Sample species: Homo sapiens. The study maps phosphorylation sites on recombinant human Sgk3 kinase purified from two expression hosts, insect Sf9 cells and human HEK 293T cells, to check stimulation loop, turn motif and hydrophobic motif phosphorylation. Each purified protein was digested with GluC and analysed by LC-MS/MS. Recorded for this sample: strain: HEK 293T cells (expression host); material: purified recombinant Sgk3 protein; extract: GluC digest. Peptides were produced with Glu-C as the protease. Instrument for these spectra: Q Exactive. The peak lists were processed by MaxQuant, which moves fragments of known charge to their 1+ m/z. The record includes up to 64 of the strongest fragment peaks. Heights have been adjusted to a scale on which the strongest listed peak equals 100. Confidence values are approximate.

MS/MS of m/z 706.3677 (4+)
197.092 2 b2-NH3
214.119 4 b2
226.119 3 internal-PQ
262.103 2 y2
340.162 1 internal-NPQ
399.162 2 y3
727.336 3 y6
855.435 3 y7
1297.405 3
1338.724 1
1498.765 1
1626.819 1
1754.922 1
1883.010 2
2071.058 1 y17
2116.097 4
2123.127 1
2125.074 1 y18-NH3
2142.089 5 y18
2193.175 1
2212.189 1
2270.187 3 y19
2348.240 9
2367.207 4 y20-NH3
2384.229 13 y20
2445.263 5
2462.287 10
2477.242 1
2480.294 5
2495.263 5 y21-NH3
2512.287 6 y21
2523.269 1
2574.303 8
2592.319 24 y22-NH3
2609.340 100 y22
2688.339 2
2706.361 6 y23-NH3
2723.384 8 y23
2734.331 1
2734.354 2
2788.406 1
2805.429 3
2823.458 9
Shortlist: {"VNPQNKAARLQISMC[Carbamidomethyl]QKKAKEHNE": 0.90}
PTMs: carbamidomethylation on C15
Elemental formula: C117H200N40O37S2
Theoretical neutral mass: 2821.4439 Da
Mass error: -0.8 ppm
Bond coverage: 11 of 23
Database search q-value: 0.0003
Protein: Peptidyl-prolyl cis-trans isomerase FKBP5 (FKBP5, Q13451)
Protein's organism: Homo sapiens
Measured neutral mass: 2821.442 Da